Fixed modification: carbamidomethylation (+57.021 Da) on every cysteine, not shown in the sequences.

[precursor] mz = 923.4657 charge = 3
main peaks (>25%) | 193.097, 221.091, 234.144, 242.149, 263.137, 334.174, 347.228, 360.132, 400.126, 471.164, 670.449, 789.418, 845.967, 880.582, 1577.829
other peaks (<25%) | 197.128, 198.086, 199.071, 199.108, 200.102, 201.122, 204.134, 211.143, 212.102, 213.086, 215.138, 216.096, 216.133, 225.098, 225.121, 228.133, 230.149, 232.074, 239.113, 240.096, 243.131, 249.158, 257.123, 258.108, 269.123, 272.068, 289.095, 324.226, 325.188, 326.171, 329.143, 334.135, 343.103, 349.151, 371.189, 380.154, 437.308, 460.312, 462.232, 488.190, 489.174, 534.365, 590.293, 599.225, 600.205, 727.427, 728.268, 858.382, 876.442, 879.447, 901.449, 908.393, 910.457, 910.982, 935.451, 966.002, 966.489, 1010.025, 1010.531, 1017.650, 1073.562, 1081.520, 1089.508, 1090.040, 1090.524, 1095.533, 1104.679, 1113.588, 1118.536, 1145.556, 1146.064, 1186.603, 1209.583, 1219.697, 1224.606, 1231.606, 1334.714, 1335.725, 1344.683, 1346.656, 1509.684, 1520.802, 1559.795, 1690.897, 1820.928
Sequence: GYIQQCAQELGWDDSHPLPLIISK (firm)
Modifications: only the fixed ones
Molecular formula: C124H190N32O38S
Calculated mass: 2767.3640 Da
Mass error: +4.1 ppm
Share of listed intensity explained: 67%
Backbone bonds with an ion: 17 of 23
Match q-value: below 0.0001
Protein: Pyruvate kinase (PTTT1_LOCUS31944, A0A8J9SCH0)
Position in protein: 170-193
Precursor neutral mass: 2767.375 Da
Explained peaks: y8 at 880.582; a2 at 193.097; b2 at 221.091; y6 at 670.449; y2 at 234.144; internal IQ at 242.149; b3 at 334.174; y3 at 347.228; y14 at 1577.829; y14²⁺ at 789.418; internal QCA at 360.132; y15²⁺ at 845.967; internal EL-CO at 215.138; internal QE-H2O at 240.096; y12 M+1 at 1335.725; internal QQ at 257.123; internal IS at 201.122; internal PL at 211.143; y15 at 1690.897; y12 at 1334.714; internal LPL at 324.226; internal CAQE at 489.174; internal QE at 258.108; y19²⁺ at 1090.040; internal AQ at 200.102; internal AQE at 329.143; y4 at 460.312; y18²⁺ M+1 at 1010.531; y10 at 1104.679; y20-NH3²⁺ M+1 at 1146.064; y2-H2O at 216.133; y17-NH3²⁺ at 966.002; y13 at 1520.802; y20-NH3²⁺ at 1145.556; b4 at 462.232; y18²⁺ at 1010.025; y9 at 1017.650; y21-NH3²⁺ at 1209.583; internal LPLI at 437.308; y11 at 1219.697; b5 at 590.293; internal QC at 289.095; y14-H2O at 1559.795; internal PLPLI at 534.365; internal EL-H2O at 225.121; internal SH at 225.098; y19-NH3²⁺ at 1081.520; internal CA at 232.074; internal QQCA at 488.190; internal EL at 243.131; internal QEL at 371.189

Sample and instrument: Sample source (organism): Phaeodactylum tricornutum. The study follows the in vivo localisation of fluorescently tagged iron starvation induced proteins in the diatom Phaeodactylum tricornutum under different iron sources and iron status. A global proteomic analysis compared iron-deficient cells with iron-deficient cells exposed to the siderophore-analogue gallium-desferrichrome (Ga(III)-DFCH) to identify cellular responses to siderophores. Sample details: material: cells. The peptides result from digestion with trypsin. Tandem mass spectra were obtained on Q Exactive Plus.